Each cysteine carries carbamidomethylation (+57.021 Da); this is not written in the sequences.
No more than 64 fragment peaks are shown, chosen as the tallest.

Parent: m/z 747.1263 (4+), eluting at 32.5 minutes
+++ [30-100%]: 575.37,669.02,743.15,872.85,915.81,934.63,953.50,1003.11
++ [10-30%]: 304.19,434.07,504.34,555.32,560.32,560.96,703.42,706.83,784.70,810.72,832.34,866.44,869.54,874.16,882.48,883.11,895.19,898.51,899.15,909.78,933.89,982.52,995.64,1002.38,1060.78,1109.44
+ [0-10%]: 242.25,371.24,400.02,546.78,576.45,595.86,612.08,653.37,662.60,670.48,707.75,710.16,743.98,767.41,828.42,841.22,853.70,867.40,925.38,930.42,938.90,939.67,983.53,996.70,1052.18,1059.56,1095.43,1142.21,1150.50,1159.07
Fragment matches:
m/z 304.19: y2 +ER
m/z 504.34: y4 +AE
m/z 575.37: y5 +A
m/z 703.42: y6 +K
m/z 866.44: y7 +Y
m/z 995.64: y8 +E
m/z 1109.44: y9 +N
m/z 612.08: y10^2+ +L
m/z 662.60: y11^2+ +T
m/z 784.70: y13^2+ +DE
m/z 841.22: y14^2+ +L
m/z 898.51: y15^2+ +D
m/z 933.89: y16^2+ +A
m/z 1002.38: y17^2+ +H
m/z 669.02: y17^3+
m/z 810.72: y21^3+
m/z 853.70: y22^3+ +E
m/z 872.85: y23^3+ +G
m/z 915.81: y24^3+ +E
m/z 953.50: y25^3+ +L
m/z 242.25: b2 +KL
m/z 371.24: b3 +E
m/z 670.48: b6 +GEI
m/z 869.54: b8 +QA
m/z 982.52: b9 +I
m/z 560.32: b10^2+ +H
m/z 595.86: b11^2+ +A
m/z 710.16: b13^2+ +DL
m/z 767.41: b14^2+ +D
m/z 882.48: b16^2+ +ET
m/z 938.90: b17^2+ +L
m/z 1060.78: b19^2+ +NE
m/z 1142.21: b20^2+ +Y
m/z 576.45: y5 13C
m/z 867.40: y7 13C
m/z 983.53: b9 13C
Best candidate: KLEGEIQAIHADLDETLNEYKAAEER
Certainty: almost certain, 99%
Also possible: none
Monoisotopic mass: 2984.4727 Da
Mass error: +1.1 ppm
Cleavages seen: 22 of 25
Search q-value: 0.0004
Source protein: Myosin-4 (unc-54, P02566)
Location: 1738-1763
Organism: Caenorhabditis elegans
Order not shown by the fragments: Q7-A8, A23-E24, E25-R26

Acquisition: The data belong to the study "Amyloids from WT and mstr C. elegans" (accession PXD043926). Species sampled: Caenorhabditis elegans. The sample: strain: N2; genotype: wild type; material: whole worms; time: young adult; extract: amyloid enrichment (water-recovered, NaCl-precipitated insoluble fraction). Cleaved with trypsin. How were the spectra acquired? On Orbitrap Fusion Lumos, using HCD. Low-resolution MS/MS; allow 0.5 m/z on fragment masses.